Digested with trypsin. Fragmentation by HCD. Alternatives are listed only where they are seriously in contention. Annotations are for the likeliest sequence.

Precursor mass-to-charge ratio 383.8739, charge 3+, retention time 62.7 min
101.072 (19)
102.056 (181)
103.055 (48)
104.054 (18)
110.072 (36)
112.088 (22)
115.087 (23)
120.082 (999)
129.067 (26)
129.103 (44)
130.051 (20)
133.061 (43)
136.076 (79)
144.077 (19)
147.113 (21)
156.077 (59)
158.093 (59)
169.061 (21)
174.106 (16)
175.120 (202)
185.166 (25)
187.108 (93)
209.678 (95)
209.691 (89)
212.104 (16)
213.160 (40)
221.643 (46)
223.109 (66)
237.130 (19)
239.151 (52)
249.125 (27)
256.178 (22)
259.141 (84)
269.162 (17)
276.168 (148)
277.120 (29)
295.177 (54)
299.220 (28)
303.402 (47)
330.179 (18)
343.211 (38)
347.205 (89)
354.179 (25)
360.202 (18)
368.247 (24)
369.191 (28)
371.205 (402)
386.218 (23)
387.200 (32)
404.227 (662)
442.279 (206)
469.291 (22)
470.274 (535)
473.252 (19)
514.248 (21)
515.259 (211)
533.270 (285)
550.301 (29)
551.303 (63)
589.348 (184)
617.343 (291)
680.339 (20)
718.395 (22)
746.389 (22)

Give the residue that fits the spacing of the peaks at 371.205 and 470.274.
The residue matching the gap of 99.069 is valine (V), residue mass 99.068.

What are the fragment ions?
y1 +R (175.120); y2 +T (276.168); y3 +A (347.205); y3(2+) (174.106); y4 +G (404.227); y5 +E (533.270); y6 +F (680.339); b2 +VR (256.178); b3 +D (371.205); b4 +V (470.274); b5 +F (617.343); b6 +E (746.389); y1-NH3 (158.093); y2-NH3 (259.141); y3-NH3 (330.179); y4-H2O (386.218); y4-NH3 (387.200); y5-H2O (515.259); b2-NH3 (239.151); b3-NH3 (354.179); a3 (343.211); a4 (442.279); a5 (589.348); a6 (718.395); int GA-CO (101.072); int GA (129.067); int FE-CO (249.125); int FE (277.120); E immonium (102.056); R-NH3 immonium (112.088); F immonium (120.082)

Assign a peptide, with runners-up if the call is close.
VRDVFEGATR, 0.99

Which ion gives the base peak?
m/z 120.082 is F immonium: the immonium ion of phenylalanine.